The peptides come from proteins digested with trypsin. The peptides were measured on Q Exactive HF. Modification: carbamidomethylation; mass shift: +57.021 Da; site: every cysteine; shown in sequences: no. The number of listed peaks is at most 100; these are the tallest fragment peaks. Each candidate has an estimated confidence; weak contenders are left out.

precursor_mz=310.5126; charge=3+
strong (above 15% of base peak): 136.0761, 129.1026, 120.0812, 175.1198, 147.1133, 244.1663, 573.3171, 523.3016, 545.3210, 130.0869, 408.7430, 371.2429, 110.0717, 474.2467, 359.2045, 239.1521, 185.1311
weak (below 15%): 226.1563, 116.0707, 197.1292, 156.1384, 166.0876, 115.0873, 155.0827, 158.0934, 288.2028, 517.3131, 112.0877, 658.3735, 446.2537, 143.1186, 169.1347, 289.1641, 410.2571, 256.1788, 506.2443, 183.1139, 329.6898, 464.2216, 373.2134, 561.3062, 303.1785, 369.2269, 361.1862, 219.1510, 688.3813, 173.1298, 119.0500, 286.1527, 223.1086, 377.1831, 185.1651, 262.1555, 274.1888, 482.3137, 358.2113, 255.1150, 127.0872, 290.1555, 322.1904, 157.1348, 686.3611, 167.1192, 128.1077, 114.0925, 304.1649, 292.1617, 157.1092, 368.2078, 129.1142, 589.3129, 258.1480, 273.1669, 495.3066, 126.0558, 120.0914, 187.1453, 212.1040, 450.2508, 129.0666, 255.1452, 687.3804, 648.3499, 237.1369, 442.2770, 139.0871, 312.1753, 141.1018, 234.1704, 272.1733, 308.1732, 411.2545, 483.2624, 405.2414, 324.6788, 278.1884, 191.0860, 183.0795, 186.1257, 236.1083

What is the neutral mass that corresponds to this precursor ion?
First m/z − 1.00728, then × 3: 928.516 Da.

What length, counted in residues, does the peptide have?
Length: 8 residues.

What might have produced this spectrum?
[Acetyl]-AVRPGYPK (85%)

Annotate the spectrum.
147.11 = y1, 244.17 = y2, 561.31 = y5, 359.20 = y6^2, 408.74 = y7^2, 369.23 = b3, 523.30 = b5, 262.16 = b5^2, 686.36 = b6, 129.10 = y1-H2O, 130.09 = y1-NH3, 226.16 = y2-H2O, 185.13 = a2, 495.31 = a5, 658.37 = a6, 474.25 = internal RPGY, 112.09 = R-NH3 immonium, 129.11 = R immonium, 136.08 = Y immonium

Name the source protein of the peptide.
Vitronectin (VTN, P04004), residues 187 to 194.

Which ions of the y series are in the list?
y1, y2, y5, y6 and y7.

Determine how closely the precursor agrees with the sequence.
From the calculated m/z, 310.5116, an error of +3.1 ppm follows.